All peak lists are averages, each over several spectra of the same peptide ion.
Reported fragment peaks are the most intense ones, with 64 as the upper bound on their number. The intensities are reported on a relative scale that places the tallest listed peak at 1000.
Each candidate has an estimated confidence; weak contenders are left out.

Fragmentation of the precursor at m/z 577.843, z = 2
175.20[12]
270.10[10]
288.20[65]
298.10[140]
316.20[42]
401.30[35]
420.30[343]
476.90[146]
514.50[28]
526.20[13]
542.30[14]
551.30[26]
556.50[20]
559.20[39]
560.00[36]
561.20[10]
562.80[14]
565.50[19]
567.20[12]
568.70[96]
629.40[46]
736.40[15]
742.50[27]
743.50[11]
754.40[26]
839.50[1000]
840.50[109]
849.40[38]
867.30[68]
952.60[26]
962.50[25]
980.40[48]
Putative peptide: DSLPLDLLIR
Assignment confidence: 0.99
Modifications: none; Theoretical neutral mass: 1153.6707 Da; Intensity explained: 83%; From protein: Dehydrodolichyl diphosphate synthase complex subunit SPAC4D7.04c (SPAC4D7.04c, O14171); Position in protein: 205-214; Species: Schizosaccharomyces pombe
Matched peaks: 298.10 = b3-H2O+ | 316.20 = b3+ | 401.30 = y3+ | 420.30 = y7++ | 476.90 = y8++ | 514.50 = y4+ | 568.70 = precursor-H2O++ | 629.40 = y5+ | 736.40 = b7-H2O+ | 742.50 = y6+ | 743.50 = y6+ M+1 | 754.40 = b7+ | 839.50 = y7+ | 840.50 = y7+ M+1 | 849.40 = b8-H2O+ | 962.50 = b9-H2O+

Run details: Sample organism: Schizosaccharomyces pombe. The experiment used CID for fragmentation. Expect fragment mass errors of up to 0.5 m/z.